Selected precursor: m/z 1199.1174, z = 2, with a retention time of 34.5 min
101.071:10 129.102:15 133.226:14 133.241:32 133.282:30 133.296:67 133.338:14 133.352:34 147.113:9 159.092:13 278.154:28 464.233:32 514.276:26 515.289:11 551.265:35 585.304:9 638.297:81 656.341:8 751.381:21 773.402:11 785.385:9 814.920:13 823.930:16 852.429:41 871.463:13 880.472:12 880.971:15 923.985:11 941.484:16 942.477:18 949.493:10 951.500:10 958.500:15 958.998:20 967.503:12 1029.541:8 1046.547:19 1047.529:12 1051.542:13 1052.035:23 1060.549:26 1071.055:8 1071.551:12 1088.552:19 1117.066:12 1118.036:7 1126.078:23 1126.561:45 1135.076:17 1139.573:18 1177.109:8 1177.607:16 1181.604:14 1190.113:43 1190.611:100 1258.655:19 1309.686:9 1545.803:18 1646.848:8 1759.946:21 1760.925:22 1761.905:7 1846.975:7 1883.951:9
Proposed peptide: GAQKEAAERFGISTVTISSWMK, 0.99
Theoretical neutral mass: 2396.2158 Da | Mass error: +1.8 ppm | Explained intensity: 73% | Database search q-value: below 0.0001 | Protein match: Transposase IS3/IS911 family protein (Amuc_0127, B2ULS7) | Position in protein: 35-56
Peak labels: 101.071 [a2], 129.102 [y1-18], 147.113 [y1], 159.092 [immonium W], 278.154 [y2], 464.233 [y3], 551.265 [y4], 585.304 [b6], 638.297 [y5], 656.341 [b7], 751.381 [y6], 773.402 [b15^2], 785.385 [b8], 814.920 [b16-18^2], 823.930 [b16^2], 852.429 [y7], 871.463 [y15^2], 880.472 [b17^2], 880.971 [b17^2+i], 923.985 [b18^2], 941.484 [b9], 942.477 [y17^2], 951.500 [y8], 958.500 [b19-18^2], 958.998 [b19-17^2], 967.503 [b19^2], 1051.542 [b20-18^2], 1052.035 [b20-17^2], 1060.549 [b20^2], 1071.055 [y19^2], 1071.551 [y19^2+i], 1088.552 [b10], 1117.066 [b21-18^2], 1126.078 [b21^2], 1126.561 [y20-17^2], 1135.076 [y20^2], 1139.573 [y10], 1190.113 [p-18^2], 1190.611 [p-17^2], 1258.655 [b12], 1309.686 [y12], 1545.803 [b15], 1646.848 [b16], 1759.946 [b17], 1846.975 [b18], 1883.951 [y17]

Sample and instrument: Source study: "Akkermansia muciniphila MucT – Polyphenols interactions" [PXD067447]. Taxonomy: Akkermansia muciniphila ATCC BAA-835. Experimental condition: strain: MucT (ATCC BAA-835); material: cells; medium: basal medium; treatment: vehicle control; time: 12 h. Proteins were subjected to digestion with trypsin. Fragmentation: HCD; instrument: Orbitrap Exploris 480.